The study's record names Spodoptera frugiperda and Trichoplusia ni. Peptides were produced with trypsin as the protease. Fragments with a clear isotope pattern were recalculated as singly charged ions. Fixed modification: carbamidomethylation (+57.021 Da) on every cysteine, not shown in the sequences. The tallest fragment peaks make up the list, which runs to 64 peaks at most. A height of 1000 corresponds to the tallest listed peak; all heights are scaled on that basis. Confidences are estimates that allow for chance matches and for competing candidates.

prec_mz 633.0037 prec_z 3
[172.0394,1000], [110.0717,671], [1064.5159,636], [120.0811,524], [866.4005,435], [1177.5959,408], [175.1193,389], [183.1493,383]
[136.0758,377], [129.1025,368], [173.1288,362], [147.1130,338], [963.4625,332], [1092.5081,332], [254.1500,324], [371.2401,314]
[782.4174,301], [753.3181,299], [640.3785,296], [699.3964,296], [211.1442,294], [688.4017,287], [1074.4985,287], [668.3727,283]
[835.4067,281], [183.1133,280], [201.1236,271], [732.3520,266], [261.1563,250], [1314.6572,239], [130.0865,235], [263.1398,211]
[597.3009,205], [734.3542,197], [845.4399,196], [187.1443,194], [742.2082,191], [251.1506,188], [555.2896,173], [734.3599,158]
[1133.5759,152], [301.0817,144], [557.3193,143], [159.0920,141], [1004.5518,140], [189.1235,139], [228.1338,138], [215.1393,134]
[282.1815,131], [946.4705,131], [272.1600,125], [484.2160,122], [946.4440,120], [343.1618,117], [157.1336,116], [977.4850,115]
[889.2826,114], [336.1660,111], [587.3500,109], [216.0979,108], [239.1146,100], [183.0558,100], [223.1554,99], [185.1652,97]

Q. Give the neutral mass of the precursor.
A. 1895.989 Da, from (m/z − 1.00728) × 3.

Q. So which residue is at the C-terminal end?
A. The residue is arginine (R).

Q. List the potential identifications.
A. ISALPTHLSYDAAWPVR, probability 0.99

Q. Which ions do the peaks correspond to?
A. immonium H 110.0717, y9 1064.5159, y10 1177.5959, y1 175.1193, immonium Y 136.0758, a2 173.1288, b3-H2O 254.1500, y3 371.2401, y6 699.3964, b2-H2O 183.1133, b2 201.1236, y11 1314.6572, y4 557.3193, immonium W 159.0920, int ALP 282.1815, b3 272.1600, y8 977.4850, int PTH 336.1660